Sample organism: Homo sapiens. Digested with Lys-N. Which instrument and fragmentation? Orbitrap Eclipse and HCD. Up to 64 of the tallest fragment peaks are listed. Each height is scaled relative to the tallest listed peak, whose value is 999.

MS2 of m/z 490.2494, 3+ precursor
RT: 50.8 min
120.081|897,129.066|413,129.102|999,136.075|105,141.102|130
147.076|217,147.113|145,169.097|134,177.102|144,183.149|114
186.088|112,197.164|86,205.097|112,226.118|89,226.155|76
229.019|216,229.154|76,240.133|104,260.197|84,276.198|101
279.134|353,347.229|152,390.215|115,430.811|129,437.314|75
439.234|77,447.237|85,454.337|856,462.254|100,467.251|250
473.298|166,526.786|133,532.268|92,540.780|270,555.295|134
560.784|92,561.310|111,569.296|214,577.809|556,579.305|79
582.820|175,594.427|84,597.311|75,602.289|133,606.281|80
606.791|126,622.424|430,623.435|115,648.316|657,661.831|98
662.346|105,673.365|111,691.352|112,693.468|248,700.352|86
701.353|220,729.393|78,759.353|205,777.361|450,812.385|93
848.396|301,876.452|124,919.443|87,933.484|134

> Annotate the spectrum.
147.076,y2 +AG
390.215,b3 +KNF
447.237,b4 +G
729.393,b7 +PKG
933.484,b9 +FG
467.251,b9 2+
540.780,b10 2+ +F
569.296,b11 2+ +G
661.831,b13 2+ +QG
129.066,y2-H2O
186.088,y3-H2O
226.118,b2-NH3
532.268,b10-NH3 2+
560.784,b11-NH3 2+
120.081,immonium F

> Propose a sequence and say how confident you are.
{"KNFGPKGFGFGQGAG": 0.99}

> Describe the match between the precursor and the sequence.
Theoretical m/z 490.2492; mass error +0.3 ppm.

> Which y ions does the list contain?
y2.

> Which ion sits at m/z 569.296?
m/z: 569.296 | Ion: b11 2+ | Description: the first 11 residues (KNFGPKGFGFG), charge 2+